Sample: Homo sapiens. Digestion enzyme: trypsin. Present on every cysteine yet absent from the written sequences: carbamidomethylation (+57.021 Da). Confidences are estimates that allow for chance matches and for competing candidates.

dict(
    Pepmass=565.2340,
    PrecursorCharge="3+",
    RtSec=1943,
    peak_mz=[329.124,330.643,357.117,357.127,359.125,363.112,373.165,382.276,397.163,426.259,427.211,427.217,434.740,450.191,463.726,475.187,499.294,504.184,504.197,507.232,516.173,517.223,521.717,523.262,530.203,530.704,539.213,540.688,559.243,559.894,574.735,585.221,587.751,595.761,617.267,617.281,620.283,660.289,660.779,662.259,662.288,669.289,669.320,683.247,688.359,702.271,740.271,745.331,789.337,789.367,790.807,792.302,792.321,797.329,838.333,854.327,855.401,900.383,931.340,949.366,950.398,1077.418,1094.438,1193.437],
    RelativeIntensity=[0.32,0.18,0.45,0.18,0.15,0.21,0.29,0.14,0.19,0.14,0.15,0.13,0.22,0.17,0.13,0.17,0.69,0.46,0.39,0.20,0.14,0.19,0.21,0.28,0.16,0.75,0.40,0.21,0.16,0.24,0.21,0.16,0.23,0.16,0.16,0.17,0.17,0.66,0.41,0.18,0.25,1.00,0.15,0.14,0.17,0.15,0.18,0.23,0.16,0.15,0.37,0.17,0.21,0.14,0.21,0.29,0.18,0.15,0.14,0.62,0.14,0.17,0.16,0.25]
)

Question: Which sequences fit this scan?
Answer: LY[+79.9663]FLQCETCHSR
How sure: very high, 99%

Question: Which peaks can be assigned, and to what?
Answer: 559.243 is y4 | 660.289 is y5 | 330.643 is y5^2+ | 789.337 is y6 | 949.366 is y7 | 475.187 is y7^2+ | 1077.418 is y8 | 539.213 is y8^2+ | 595.761 is y9^2+ | 669.289 is y10^2+ | 790.807 is y11^2+ | 357.117 is b2 | 504.184 is b3 | 617.267 is b4 | 745.331 is b5 | 931.340 is y7-18 | 530.203 is y8-18^2+ | 530.704 is y8-17^2+ | 660.779 is y10-17^2+ | 329.124 is a2

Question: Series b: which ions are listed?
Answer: b2, b3, b4 and b5.